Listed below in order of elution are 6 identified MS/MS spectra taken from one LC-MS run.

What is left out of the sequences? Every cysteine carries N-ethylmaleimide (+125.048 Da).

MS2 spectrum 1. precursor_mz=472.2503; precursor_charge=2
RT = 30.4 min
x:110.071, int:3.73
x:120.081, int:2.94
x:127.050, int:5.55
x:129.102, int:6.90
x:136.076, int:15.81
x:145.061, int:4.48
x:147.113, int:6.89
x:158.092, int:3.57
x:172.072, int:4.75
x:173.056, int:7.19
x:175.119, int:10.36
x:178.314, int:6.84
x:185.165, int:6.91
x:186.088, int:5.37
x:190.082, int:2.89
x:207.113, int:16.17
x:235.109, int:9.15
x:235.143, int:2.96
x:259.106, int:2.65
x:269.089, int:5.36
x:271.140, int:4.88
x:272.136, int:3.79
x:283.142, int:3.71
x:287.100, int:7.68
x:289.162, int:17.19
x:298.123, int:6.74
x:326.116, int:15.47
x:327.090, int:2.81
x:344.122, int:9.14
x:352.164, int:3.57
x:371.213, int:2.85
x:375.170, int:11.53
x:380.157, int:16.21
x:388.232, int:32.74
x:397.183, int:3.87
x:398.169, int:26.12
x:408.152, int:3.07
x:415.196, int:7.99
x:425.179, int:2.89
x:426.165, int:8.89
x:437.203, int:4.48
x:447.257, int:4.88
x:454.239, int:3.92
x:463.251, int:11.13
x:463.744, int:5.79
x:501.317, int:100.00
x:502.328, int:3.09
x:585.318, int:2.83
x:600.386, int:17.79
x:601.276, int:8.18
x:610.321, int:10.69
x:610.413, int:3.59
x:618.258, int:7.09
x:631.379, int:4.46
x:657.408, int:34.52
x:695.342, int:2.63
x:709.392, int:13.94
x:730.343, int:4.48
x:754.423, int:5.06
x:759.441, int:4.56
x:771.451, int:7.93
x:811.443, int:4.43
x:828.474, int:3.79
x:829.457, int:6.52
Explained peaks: 501.32 -> y4; 657.41 -> y6; 388.23 -> y3; 600.39 -> y5; 289.16 -> y2; 463.25 -> p-H2O²⁺; 175.12 -> y1; 344.12 -> b4; 426.17 -> b5-NH3; 771.45 -> y7; 287.10 -> b3; 173.06 -> b2; 463.74 -> p-NH3²⁺; 269.09 -> b3-H2O; 754.42 -> y7-NH3; 271.14 -> NGV internal; 172.07 -> GN internal; 145.06 -> a2; 811.44 -> y8-NH3; 828.47 -> y8; 272.14 -> y2-NH3; 158.09 -> y1-NH3; 425.18 -> b5-H2O; 259.11 -> a3
Match: N[+0.9840]GNGVLVNR
Reliability: 95%
Lower-ranked matches: nothing close
Formula: C38H66N14O14
Precursor mass error: -2.4 ppm
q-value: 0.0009

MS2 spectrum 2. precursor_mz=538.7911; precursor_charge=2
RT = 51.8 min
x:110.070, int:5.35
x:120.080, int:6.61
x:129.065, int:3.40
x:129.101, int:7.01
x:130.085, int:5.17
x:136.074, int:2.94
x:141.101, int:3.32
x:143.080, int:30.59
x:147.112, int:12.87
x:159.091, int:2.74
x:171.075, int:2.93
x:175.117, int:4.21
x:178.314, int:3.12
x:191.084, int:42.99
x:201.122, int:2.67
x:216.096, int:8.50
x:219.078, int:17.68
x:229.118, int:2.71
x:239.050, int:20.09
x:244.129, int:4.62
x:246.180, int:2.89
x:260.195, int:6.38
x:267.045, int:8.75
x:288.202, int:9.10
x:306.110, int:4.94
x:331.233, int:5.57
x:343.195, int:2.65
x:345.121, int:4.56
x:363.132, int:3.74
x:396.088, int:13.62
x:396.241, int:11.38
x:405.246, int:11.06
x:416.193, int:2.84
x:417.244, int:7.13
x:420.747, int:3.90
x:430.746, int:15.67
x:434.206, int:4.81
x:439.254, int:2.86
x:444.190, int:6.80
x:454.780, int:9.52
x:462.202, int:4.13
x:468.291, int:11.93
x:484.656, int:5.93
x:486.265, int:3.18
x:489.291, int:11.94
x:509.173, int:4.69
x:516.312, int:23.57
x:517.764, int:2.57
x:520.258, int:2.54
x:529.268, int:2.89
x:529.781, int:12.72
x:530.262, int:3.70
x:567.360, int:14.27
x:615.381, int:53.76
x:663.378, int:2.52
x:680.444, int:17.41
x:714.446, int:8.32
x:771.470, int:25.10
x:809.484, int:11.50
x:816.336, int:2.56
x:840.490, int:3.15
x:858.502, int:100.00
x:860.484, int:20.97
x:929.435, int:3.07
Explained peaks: 858.50 -> y8; 615.38 -> y5; 191.08 -> a2; 771.47 -> y7; 516.31 -> y4; 219.08 -> b2; 529.78 -> p-H2O²⁺; 288.20 -> y2; 714.45 -> y6; 417.24 -> y3; 444.19 -> b5-H2O; 306.11 -> b3; 434.21 -> a5; 244.13 -> SGV internal; 345.12 -> b4-H2O; 175.12 -> y1; 462.20 -> b5; 420.75 -> y8-H2O²⁺; 363.13 -> b4; 486.27 -> y9-H2O²⁺; 840.49 -> y8-H2O; 229.12 -> VE internal; 201.12 -> VE-CO internal; 343.20 -> SGVV internal
Match: SMSGVVVEIR
Reliability: 99%
Lower-ranked matches: nothing close
Formula: C45H81N13O15S
Precursor mass error: -1.8 ppm
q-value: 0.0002
Specificity: one end was not made by the enzyme

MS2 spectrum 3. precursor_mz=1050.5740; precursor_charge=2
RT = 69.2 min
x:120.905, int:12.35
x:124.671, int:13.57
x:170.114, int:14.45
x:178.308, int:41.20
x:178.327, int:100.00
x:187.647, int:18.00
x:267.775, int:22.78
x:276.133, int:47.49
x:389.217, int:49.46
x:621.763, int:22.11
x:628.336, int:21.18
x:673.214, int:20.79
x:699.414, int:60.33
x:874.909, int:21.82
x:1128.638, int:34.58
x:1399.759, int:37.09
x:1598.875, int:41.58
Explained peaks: 699.41 -> y6; 389.22 -> b3; 276.13 -> b2; 1598.88 -> y15; 1399.76 -> y13; 1128.64 -> y10
Match: FQLIAQGVDSQTLPELGRK
Reliability: 90%
Lower-ranked matches: nothing close
Formula: C93H154N26O29
Precursor mass error: -1.9 ppm
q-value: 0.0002

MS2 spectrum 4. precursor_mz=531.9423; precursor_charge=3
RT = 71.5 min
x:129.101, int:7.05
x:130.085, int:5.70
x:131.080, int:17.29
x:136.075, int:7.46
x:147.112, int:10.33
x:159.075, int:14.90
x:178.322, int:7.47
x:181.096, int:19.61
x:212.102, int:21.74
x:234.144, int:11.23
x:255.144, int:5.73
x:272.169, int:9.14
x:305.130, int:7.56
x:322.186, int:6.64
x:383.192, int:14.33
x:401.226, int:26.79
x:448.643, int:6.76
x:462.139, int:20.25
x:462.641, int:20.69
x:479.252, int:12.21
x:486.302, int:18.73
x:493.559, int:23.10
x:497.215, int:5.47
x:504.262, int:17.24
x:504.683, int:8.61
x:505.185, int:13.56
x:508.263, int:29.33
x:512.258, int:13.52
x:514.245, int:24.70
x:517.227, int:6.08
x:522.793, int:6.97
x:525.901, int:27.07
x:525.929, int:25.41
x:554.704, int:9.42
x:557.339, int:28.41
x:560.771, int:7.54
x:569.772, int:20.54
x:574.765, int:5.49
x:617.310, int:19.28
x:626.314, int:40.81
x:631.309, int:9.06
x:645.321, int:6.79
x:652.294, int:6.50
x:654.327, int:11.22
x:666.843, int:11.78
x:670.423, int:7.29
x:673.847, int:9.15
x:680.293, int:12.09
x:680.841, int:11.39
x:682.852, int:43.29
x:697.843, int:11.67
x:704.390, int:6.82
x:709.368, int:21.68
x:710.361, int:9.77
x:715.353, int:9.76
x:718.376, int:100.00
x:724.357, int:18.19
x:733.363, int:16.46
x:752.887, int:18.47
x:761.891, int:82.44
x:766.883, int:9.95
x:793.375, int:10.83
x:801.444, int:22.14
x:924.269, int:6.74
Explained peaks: 718.38 -> y14²⁺; 761.89 -> y15²⁺; 682.85 -> y13²⁺; 626.31 -> y12²⁺; 508.26 -> y15³⁺; 401.23 -> y8²⁺; 801.44 -> y8; 212.10 -> b3-H2O; 709.37 -> y14-H2O²⁺; 569.77 -> y11²⁺; 617.31 -> y12-H2O²⁺; 752.89 -> y15-H2O²⁺; 131.08 -> a2; 159.08 -> b2; 479.25 -> y14³⁺; 680.29 -> b7; 234.14 -> y2; 793.38 -> b8; 147.11 -> y1; 673.85 -> y13-H2O²⁺; 560.77 -> y11-H2O²⁺; 129.10 -> y1-H2O; 704.39 -> y7; 652.29 -> a7; 130.09 -> y1-NH3
Match: ASALIDALPGNSLVSK with a calcium ion in place of two protons (+37.947 Da); the site is not settled
Reliability: 90%
Lower-ranked matches: nothing close

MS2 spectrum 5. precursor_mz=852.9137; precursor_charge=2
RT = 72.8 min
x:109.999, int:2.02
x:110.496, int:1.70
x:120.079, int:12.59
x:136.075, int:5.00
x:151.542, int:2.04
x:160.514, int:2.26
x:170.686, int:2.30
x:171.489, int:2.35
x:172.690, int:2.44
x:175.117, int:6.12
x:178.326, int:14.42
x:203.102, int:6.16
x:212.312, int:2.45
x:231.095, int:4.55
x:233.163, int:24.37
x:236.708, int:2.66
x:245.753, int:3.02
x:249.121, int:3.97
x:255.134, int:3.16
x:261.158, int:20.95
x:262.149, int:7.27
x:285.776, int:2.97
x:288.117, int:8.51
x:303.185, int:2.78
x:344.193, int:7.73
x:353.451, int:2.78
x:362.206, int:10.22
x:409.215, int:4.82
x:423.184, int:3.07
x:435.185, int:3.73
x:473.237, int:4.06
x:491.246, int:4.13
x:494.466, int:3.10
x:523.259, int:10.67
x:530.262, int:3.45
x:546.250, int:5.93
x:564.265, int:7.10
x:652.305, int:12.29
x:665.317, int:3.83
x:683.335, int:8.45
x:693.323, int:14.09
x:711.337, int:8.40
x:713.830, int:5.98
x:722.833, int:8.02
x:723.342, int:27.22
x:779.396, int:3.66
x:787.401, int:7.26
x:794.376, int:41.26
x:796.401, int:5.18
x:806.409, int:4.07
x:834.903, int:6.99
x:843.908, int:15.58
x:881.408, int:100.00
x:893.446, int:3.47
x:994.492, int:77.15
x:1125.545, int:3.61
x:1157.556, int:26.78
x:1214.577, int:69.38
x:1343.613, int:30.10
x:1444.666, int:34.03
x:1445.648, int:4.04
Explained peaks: 881.41 -> y8; 994.49 -> y9; 1214.58 -> y11; 794.38 -> y7; 1444.67 -> y13; 1343.61 -> y12; 723.34 -> y6; 1157.56 -> y10; 233.16 -> a2; 261.16 -> b2; 843.91 -> p-H2O²⁺; 693.32 -> b6-H2O; 120.08 -> immonium F; 652.31 -> y5; 523.26 -> y4; 362.21 -> b3; 288.12 -> TEG internal; 683.34 -> a6; 711.34 -> b6; 722.83 -> y13²⁺; 344.19 -> b3-H2O; 262.15 -> y2; 203.10 -> TE-CO internal; 175.12 -> y1; 713.83 -> y13-H2O²⁺; 136.08 -> immonium Y; 409.22 -> y3; 231.10 -> TE internal; 491.25 -> b4; 806.41 -> b7-H2O; 473.24 -> b4-H2O; 249.12 -> FT internal; 435.19 -> FTEG internal; 893.45 -> b8-H2O; 530.26 -> b5-H2O
Match: LFTEGYLSAAENFSR
Reliability: 99%
Lower-ranked matches: nothing close
Formula: C77H113N19O25
Precursor mass error: -1.6 ppm
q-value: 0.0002
Specificity: one end was not made by the enzyme

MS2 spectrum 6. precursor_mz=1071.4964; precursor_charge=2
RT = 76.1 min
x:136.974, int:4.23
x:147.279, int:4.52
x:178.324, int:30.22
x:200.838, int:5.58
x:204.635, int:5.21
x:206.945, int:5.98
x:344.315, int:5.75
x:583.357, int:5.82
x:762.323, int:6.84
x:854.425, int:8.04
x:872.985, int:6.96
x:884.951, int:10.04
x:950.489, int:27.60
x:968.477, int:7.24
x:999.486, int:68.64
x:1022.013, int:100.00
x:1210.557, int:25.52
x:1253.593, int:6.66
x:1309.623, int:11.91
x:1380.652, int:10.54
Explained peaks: 1210.56 -> y10; 1309.62 -> y11; 1380.65 -> y12; 854.43 -> y7; 968.48 -> y8; 762.32 -> b7
Match: PDFSSLDAVNQNFGSTWTR
Reliability: 90%
Lower-ranked matches: nothing close
Formula: C94H136N26O32
Precursor mass error: -1.5 ppm
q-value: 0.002

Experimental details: Organisms in this study: Yarrowia lipolytica and Rhodotorula toruloides. Protease used: trypsin. Ions fragmented via HCD.